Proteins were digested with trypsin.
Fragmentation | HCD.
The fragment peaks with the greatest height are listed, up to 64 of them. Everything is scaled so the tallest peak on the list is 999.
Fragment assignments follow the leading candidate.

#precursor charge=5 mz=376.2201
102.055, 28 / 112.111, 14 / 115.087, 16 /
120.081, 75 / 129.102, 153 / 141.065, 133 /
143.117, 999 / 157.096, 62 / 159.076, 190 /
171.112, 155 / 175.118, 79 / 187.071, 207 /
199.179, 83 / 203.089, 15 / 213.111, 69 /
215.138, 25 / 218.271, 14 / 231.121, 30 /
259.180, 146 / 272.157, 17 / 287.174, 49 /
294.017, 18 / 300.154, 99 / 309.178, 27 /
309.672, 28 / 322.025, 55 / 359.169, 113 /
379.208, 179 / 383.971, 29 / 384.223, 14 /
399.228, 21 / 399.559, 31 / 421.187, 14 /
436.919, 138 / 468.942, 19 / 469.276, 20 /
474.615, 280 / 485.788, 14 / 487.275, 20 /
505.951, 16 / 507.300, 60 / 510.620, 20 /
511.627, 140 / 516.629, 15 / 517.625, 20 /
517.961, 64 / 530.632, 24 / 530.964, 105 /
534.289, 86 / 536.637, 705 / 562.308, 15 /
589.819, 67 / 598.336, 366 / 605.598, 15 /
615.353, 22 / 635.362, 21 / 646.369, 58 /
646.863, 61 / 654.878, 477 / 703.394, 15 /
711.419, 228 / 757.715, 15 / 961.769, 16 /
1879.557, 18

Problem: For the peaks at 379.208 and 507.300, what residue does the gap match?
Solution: Observed difference: 128.092. Matching residue: lysine (K). Residue mass: 128.095.

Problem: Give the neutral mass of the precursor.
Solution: It is 1876.064 Da, since (m/z − 1.00728) × 5 gives that value.

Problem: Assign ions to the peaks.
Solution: 143.117 a2, 536.637 y13+++, 654.878 y10++, 598.336 y9++, 474.615 y11+++, 711.419 y11++, 187.071 internal-GE, 159.076 internal-GE-CO, 379.208 y3, 171.112 b2, 129.102 internal-VG-CO, 436.919 y10+++, 300.154 internal-GEI, 534.289 y8++, 175.118 y1, 120.081 imm. F, 589.819 y9-NH3++, 157.096 internal-VG, 507.300 y4, 646.369 y10-NH3++, 102.055 imm. E, 309.672 y5-NH3++, 635.362 y5, 399.228 y9+++, 517.625 y12+++

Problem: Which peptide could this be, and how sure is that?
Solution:
- GLVGEIIKRFEQKGFR (near certain, 99%)